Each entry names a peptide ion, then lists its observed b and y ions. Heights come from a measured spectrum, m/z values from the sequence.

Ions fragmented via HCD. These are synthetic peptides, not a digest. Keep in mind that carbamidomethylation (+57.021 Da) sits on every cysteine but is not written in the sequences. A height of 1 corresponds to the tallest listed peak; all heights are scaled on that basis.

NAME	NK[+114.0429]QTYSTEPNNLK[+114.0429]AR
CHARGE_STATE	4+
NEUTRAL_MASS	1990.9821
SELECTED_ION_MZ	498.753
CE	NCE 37
#Ion m/z	Abund	annotation
175.119	0.23	y1
179.098	0.02	b2^2
246.156	0.50	y2
293.651	0.02	b4^2
301.193	0.02	y4^2
357.188	0.25	b2
415.236	0.04	y6^2
463.762	0.75	y7^2
485.247	0.16	b3
488.294	1.00	y3
582.270	0.02	b9^2
586.294	0.18	b4
601.378	0.34	y4
715.421	0.35	y5
749.358	0.05	b5
829.464	0.34	y6
836.390	0.01	b6
926.517	0.73	y7
1055.559	0.06	y8
1156.607	0.01	y9
1243.639	0.01	y10
$$$$

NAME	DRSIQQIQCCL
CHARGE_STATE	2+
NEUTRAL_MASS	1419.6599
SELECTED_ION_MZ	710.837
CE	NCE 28
#Ion m/z	Abund	annotation
132.102	0.04	y1
272.135	0.06	b2
292.133	0.82	y2
300.659	0.02	b5^2
359.167	0.05	b3
364.688	0.11	b6^2
421.230	0.14	b7^2
452.163	0.72	y3
472.251	0.26	b4
485.259	0.15	b8^2
565.275	0.18	b9^2
580.222	0.27	y4
600.310	0.52	b5
645.290	0.02	b10^2
693.306	0.11	y5
728.369	0.66	b6
821.364	0.05	y6
841.453	1.00	b7
949.423	0.02	y7
969.511	0.98	b8
1129.542	0.33	b9
1289.573	0.03	b10
$$$$

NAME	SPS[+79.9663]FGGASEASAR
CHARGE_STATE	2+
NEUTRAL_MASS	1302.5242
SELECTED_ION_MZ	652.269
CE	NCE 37
#Ion m/z	Abund	annotation
175.119	0.21	y1
185.092	0.12	b2
246.156	0.02	y2
333.188	0.03	y3
352.090	0.05	b3
404.225	0.16	y4
533.268	0.07	y5
620.300	0.17	y6
691.337	0.11	y7
748.358	0.35	y8
805.380	1.00	y9
952.448	0.60	y10
$$$$

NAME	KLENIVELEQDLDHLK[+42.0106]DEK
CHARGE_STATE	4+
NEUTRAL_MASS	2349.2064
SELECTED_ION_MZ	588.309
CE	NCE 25
#Ion m/z	Abund	annotation
276.155	0.14	y2
349.216	0.14	b6^2
413.737	0.04	b7^2
485.272	0.17	b4
508.923	0.07	y12^3
561.288	0.02	y4
577.788	0.13	y9^2
598.356	0.87	b5
641.817	0.29	y10^2
697.424	0.13	b6
706.339	0.39	y11^2
762.881	0.45	y12^2
811.431	0.03	y6
826.467	0.33	b7
827.402	1.00	y13^2
876.936	0.15	y14^2
939.551	0.08	b8
1154.569	0.02	y9
$$$$